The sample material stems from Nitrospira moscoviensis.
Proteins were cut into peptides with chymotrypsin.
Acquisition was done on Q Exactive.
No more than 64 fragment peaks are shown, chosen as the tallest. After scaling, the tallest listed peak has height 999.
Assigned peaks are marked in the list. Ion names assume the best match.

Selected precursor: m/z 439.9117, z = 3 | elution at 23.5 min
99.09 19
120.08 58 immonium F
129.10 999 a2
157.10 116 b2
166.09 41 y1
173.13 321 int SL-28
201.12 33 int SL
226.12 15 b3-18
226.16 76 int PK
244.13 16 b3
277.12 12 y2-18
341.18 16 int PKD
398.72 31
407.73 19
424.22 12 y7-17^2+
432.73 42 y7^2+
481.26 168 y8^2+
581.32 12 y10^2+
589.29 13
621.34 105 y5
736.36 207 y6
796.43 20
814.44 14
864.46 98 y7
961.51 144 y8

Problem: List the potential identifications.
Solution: GVSLPKDGRLEF (very high, 99%)

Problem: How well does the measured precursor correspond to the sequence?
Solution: The error is +3.3 ppm, given a calculated m/z of 439.9102.

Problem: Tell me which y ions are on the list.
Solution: y1, y5, y6, y7, y8 and y10.

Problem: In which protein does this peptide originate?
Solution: Putative Vitamin B12 transporter BtuB (NITMOv2_1830, A0A0K2GBC1), residues 239 to 250.